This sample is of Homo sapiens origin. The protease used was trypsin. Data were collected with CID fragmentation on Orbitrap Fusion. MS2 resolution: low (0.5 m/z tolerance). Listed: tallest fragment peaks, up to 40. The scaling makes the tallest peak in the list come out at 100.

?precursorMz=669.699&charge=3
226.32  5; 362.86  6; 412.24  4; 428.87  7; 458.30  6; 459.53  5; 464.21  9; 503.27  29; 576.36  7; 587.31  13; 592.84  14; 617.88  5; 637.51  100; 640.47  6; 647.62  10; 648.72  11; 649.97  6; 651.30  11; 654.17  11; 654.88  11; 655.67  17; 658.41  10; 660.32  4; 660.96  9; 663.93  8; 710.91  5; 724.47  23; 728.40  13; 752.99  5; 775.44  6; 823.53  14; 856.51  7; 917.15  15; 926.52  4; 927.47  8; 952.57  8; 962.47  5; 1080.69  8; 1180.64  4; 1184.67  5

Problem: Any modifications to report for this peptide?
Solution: Yes, this peptide has a TMT 6/10/11-plex tag on the N-terminus and acetylation on K13.

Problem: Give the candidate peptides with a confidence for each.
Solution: {"(tmt)-TATPQQAQEVHEK(ac)LR": 0.99}

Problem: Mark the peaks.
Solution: 458.30 = y3, 587.31 = y4, 724.47 = y5, 362.86 = y5^2, 823.53 = y6, 412.24 = y6^2, 952.57 = y7, 1080.69 = y8, 576.36 = y9^2, 640.47 = y10^2, 752.99 = y12^2, 503.27 = b3, 728.40 = b5, 856.51 = b6, 927.47 = b7, 1184.67 = b9, 592.84 = b9^2, 710.91 = b11^2, 775.44 = b12^2, 917.15 = b14^2, 464.21 = b7^2 or y11-18^3, 663.93 = precursor-18^3

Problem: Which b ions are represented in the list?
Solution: b3, b5, b6, b7, b9, b11, b12 and b14.

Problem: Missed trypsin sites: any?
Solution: The peptide contains none.

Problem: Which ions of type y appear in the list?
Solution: y3, y4, y5, y6, y7, y8, y9, y10 and y12.